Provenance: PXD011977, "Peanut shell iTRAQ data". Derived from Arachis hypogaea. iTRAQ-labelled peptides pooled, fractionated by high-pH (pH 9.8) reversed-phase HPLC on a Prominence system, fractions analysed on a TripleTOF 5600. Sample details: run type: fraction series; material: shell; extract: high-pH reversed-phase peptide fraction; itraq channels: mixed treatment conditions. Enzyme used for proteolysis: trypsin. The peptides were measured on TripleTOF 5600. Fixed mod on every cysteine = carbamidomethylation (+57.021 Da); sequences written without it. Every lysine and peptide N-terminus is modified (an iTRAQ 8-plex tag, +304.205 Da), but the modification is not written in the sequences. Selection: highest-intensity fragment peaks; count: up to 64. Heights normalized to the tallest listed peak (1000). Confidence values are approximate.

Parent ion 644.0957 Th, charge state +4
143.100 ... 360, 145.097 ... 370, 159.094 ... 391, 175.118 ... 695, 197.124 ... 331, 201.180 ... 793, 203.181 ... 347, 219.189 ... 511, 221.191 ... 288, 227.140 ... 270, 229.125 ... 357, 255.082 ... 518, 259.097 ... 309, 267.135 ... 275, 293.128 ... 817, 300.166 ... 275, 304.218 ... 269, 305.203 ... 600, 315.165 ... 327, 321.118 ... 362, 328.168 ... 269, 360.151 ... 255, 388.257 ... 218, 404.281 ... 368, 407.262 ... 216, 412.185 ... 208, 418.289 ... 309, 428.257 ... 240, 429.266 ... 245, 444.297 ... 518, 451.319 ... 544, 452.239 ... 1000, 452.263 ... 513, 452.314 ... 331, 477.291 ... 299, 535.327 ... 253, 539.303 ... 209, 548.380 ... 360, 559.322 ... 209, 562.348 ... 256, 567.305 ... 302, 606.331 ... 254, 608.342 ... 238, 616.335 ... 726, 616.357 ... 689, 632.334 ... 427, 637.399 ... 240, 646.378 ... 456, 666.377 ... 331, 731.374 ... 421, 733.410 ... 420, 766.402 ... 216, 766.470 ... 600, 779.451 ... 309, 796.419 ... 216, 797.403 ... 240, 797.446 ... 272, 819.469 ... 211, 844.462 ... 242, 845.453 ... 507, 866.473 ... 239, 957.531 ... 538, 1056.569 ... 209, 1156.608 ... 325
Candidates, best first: {"M(+15.99)PTFFETFPVVLIDGDGIVR": 0.90}
Modified residues: oxidation on M1
Monoisotopic mass: 2572.3554 Da
Precursor mass error: -0.7 ppm
Bond coverage: 9 of 19
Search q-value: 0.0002
Order not shown by the fragments: P2-F4, F5-V11, G17-V19
Peak identities: 452.239 -> b1 | 616.335 -> y6 | 175.118 -> y1 | 957.531 -> y9 | 444.297 -> y4 | 632.334 -> b3-H2O | 731.374 -> y7 | 733.410 -> b4-CH4SO | 300.166 -> y6-NH3++ | 844.462 -> y8 | 797.403 -> b4 | 559.322 -> y5